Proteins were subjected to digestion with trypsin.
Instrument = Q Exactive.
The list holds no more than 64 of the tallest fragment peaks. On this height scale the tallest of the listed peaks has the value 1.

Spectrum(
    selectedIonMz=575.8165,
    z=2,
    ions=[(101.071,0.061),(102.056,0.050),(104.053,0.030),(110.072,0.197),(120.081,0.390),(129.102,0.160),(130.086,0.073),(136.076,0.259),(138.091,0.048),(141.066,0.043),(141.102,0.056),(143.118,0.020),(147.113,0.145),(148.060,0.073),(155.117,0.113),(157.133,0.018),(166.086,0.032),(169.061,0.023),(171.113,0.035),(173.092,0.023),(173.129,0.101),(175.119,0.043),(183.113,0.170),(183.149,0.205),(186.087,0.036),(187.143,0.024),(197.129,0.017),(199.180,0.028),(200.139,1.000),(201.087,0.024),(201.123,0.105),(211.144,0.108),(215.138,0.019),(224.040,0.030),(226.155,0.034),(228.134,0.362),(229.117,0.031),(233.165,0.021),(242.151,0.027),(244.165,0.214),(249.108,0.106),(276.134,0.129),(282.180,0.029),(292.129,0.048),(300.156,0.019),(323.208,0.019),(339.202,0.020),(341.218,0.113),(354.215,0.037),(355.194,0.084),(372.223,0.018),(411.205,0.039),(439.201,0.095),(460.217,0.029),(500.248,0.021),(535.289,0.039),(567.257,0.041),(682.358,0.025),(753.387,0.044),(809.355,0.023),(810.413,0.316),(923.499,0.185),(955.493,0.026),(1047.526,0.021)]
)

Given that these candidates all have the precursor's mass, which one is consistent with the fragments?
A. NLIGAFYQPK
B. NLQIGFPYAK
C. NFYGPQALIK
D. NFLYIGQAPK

It is A, NLIGAFYQPK. In terms of matched b and y ions, the counts are 10 for A, 4 for B, 1 for C and 2 for D.

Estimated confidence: 99%
Fragment ions: 101.071 Q immonium | 120.081 F immonium | 129.102 y1-H2O | 130.086 y1-NH3 | 136.076 Y immonium | 143.118 int. IG-CO | 147.113 y1 | 171.113 int. IG | 200.139 a2 | 226.155 y2-H2O | 228.134 b2 | 242.151 int. IGA | 244.165 y2 | 276.134 int. GAF | 292.129 int. YQ | 323.208 b3-H2O | 341.218 b3 | 354.215 y3-H2O | 355.194 y3-NH3 | 372.223 y3 | 439.201 int. FYQ | 535.289 y4 | 682.358 y5 | 753.387 y6 | 810.413 y7 | 923.499 y8